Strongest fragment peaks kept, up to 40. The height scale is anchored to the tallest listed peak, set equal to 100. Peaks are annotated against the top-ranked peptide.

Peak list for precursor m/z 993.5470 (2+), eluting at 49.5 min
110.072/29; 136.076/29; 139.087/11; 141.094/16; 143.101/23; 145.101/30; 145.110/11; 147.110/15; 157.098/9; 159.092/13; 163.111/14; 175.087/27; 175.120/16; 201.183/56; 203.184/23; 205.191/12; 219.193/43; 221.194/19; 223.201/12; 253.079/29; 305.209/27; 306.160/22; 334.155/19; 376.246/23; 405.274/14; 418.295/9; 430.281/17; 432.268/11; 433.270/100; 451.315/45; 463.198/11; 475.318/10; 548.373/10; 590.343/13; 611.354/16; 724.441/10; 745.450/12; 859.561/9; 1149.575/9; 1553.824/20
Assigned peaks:
* 433.27 = b1+
* 451.32 = y1+
* 1553.82 = y10+
* 611.35 = y2+
* 405.27 = a1+
* 724.44 = y3+
* 1149.58 = b7+
Likeliest peptide: (+304.21)-QPEEVFDIIC(+57.02)K(+304.21)
How sure: 99%
Elemental formula: C75[13C]14H144N20[15N]2O26S
Theoretical neutral mass: 1985.0753 Da
Precursor mass error: +2.1 ppm
Matched intensity: 25%
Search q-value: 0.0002
Taxon: Penaeus vannamei
Precursor neutral mass: 1985.079 Da
Residues whose order the peaks leave open: P2-D7

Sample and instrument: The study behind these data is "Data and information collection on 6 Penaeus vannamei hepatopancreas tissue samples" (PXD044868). Taxonomy: Penaeus vannamei. Experimental condition: material: hepatopancreas; treatment: white spot syndrome virus infection; time: 12 h post infection. Peptides were produced with trypsin as the protease. Analysis was carried out on Q Exactive HF.